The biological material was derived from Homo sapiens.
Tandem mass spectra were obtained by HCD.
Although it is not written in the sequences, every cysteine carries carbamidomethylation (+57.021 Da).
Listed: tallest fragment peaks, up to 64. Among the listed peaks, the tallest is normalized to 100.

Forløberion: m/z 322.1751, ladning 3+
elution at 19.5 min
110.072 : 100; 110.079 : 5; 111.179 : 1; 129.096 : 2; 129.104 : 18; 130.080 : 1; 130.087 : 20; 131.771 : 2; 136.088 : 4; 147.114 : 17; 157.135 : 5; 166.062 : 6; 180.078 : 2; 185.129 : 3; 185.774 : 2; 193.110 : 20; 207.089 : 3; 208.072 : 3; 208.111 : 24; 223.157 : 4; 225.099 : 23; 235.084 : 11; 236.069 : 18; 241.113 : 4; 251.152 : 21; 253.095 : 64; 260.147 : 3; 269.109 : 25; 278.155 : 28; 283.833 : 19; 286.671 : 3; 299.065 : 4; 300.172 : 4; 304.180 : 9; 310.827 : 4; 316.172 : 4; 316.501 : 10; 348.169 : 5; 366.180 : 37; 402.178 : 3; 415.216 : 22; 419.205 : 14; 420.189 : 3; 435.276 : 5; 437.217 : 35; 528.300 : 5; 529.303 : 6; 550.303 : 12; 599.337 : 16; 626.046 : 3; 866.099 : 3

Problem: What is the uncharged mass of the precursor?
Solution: First m/z − 1.00728, then × 3: 963.503 Da.

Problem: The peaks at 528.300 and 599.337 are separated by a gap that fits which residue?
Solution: The match is alanine (A): gap 71.037, residue mass 71.037.

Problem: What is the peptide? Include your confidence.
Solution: DHLALHMK, firm, 99%

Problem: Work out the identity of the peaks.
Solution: 110.072 = imm(H), 129.104 = y1-H2O, 130.087 = y1-NH3, 147.114 = y1, 157.135 = int. LA-CO, 185.129 = int. LA, 208.111 = y3^2+, 223.157 = int. HL-CO, 225.099 = a2, 235.084 = b2-H2O, 241.113 = int. HM-CO, 251.152 = int. HL, 253.095 = b2, 260.147 = y2-H2O, 269.109 = int. HM, 278.155 = y2, 283.833 = y7^3+, 300.172 = y5^2+, 316.172 = prec-H2O^3+, 316.501 = prec-NH3^3+, 348.169 = b3-H2O, 366.180 = b3, 415.216 = y3, 419.205 = b4-H2O, 435.276 = int. HLAL, 437.217 = b4, 528.300 = y4, 550.303 = b5, 599.337 = y5